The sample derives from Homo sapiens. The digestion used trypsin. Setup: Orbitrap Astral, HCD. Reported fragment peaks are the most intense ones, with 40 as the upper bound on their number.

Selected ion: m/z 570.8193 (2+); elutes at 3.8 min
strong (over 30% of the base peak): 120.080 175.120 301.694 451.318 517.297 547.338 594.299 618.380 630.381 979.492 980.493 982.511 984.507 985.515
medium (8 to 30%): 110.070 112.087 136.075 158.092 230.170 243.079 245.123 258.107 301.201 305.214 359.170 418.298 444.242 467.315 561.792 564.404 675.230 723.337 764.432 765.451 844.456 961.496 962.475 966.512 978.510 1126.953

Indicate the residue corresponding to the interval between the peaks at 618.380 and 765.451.
The gap comes to 147.071. The residue that fits is phenylalanine (F), residue mass 147.068.

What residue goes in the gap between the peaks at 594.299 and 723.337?
A residue mass of 129.043, that of glutamate (E), matches the observed gap of 129.038.

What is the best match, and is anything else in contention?
(+304.21)-LEAFNSR
Certainty: high, 90%
Alternatives: (+304.21)-IEAFNSR (very low, 5%)
The sequence fits with Ile and with Leu.

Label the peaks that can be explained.
175.120 is y1 | 594.299 is y5 | 723.337 is y6 | 418.298 is b1 | 547.338 is b2 | 618.380 is b3 | 765.451 is b4 | 966.512 is b6 | 158.092 is y1-NH3 | 245.123 is y2-NH3 | 359.170 is y3-NH3 | 112.087 is immonium R-NH3 | 120.080 is immonium F | 305.214 is tag ion

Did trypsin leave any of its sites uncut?
No.